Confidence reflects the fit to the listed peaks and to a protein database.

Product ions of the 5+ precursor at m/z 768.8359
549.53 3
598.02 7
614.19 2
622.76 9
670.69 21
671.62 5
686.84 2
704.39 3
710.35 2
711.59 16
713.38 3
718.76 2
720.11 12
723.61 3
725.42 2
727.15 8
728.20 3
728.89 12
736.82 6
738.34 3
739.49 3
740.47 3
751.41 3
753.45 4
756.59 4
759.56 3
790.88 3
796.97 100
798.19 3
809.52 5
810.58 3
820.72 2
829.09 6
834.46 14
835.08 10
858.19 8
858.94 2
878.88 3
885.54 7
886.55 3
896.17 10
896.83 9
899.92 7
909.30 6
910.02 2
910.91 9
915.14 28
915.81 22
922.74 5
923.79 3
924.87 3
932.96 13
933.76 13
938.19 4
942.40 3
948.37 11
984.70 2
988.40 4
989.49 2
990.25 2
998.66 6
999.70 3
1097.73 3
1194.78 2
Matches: {"ISSGPKSDILVGNALPLAKIPEGTFVHNIELKPGAGAK as its M+1 isotope": "35%", "ISSGPKSDILVGN(deam)ALPLAKIPEGTFVHNIELKPGAGAK": "25%", "ISSGPKSDILVGNALPLAKIPEGTFVHN(deam)IELKPGAGAK": "10%"}
Interpreted peaks (first sequence): 670.69 b14++; 727.15 b15++; 834.46 y24+++; 885.54 b9; 886.55 b9 13C; 896.17 y26+++; 915.14 y27+++ or b27+++; 932.96 y18++; 998.66 b10; 999.70 b10 13C

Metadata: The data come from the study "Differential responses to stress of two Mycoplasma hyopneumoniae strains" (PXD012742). Species in the dataset: Mesomycoplasma hyopneumoniae J and Mesomycoplasma hyopneumoniae 7448. The study compares proteome responses to heat and oxidative stress between a pathogenic (7448) and a non-pathogenic (J) strain of Mycoplasma hyopneumoniae. Cultures of each strain were grown under control or stress conditions, with biological replicates each analysed twice by LC-MS/MS. Protein extracts TCA-acetone precipitated, urea solubilised, reduced, alkylated, trypsin digested, HLB desalted; nanoLC on PepMap C18 with Orbitrap Elite data-dependent top-15 MS/MS, two technical replicates per biological replicate. The sample: strain: 7448; treatment: control (no stress). For digestion, trypsin was used. Instrument and fragmentation method: LTQ Orbitrap Elite, CID. MS2 resolution: low (0.5 m/z tolerance).